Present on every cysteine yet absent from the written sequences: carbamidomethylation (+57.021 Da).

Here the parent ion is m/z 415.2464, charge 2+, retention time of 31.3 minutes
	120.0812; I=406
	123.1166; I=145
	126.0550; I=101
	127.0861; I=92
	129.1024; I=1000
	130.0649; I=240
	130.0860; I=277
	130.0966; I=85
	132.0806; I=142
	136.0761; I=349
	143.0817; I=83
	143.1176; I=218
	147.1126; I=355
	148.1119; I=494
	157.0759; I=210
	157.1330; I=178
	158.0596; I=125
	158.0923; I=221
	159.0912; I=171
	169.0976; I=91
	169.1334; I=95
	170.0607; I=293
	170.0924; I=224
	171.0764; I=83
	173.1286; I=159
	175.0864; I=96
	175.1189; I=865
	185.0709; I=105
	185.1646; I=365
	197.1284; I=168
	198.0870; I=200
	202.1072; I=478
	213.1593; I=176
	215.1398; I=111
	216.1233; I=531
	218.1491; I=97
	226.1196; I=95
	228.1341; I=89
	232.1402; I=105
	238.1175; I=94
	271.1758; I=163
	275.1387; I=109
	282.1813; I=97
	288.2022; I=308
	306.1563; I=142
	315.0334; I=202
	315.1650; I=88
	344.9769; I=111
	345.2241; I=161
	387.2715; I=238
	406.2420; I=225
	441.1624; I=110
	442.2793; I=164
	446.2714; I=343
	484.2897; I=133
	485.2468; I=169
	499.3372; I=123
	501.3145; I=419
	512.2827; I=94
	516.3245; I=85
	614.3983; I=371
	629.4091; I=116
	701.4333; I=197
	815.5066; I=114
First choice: QSLNVLR [very high, 99%]
Elemental formula: C35H64N12O11
Monoisotopic mass: 828.4818 Da
Mass error: -4.2 ppm
Bond coverage: 6 of 6
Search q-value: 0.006
Neutral mass: 828.478 Da
Peak identities:
  158.0923 y1-NH3
  175.1189 y1
  198.0870 b2-H2O
  271.1758 y2-NH3
  288.2022 y2
  315.1650 int(SLN)
  387.2715 y3
  406.2420 precursor-H2O 2+
  484.2897 y4-NH3
  501.3145 y4
  614.3983 y5
  701.4333 y6

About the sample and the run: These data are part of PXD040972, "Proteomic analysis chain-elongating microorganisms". A chain-elongating enrichment culture dominated by Clostridium kluyveri was grown in batch bioreactors with ethanol as the only substrate (or with added acetate or butyrate) to test whether the catabolic stoichiometry shifts, for example to direct ethanol-to-hexanoate conversion. Whole-cell shotgun proteomics compared biomass from the inoculum with samples taken at the start of later metabolic phases of the ethanol-only batch, each injected in technical replicate. Experimental condition: organism: Clostridium kluyveri-dominated enrichment culture; material: cell pellet; medium: mineral medium. Protein cleavage by trypsin. Mass spectrometer: Q Exactive. Fragmentation method: HCD.